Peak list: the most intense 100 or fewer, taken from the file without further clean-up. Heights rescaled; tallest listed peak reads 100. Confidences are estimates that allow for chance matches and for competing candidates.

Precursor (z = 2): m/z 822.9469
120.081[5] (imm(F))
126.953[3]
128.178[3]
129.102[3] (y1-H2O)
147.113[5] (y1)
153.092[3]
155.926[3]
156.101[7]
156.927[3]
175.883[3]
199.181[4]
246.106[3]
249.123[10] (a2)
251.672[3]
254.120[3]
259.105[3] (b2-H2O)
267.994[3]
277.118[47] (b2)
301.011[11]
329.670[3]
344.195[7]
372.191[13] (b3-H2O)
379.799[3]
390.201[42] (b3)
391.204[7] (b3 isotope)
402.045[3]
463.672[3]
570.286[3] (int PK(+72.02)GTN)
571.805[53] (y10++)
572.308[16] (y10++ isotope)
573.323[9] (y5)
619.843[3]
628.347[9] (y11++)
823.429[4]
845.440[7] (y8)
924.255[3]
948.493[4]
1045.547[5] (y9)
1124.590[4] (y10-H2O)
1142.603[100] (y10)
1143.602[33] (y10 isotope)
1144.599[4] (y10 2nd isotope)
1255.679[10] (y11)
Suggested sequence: EFLLPK(+72.02)GTNPESIK
How sure: 90%
Chemical formula: C75H121N17O24
Theoretical neutral mass: 1643.8770 Da
Explained intensity: 82%
Cleavages seen: 7 of 13
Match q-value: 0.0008
Observed mass: 1643.879 Da

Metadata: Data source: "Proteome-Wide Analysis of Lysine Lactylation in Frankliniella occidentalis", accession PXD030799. The sample derives from Frankliniella sp. BIOUG14947-G11. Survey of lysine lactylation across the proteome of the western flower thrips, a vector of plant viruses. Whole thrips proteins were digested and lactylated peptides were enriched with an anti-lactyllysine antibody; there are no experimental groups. Sample conditions: material: whole insect; extract: anti-lactyllysine immunoaffinity enrichment. Enzymatic digestion was performed using trypsin. Instrument: Q Exactive HF; fragmentation: HCD.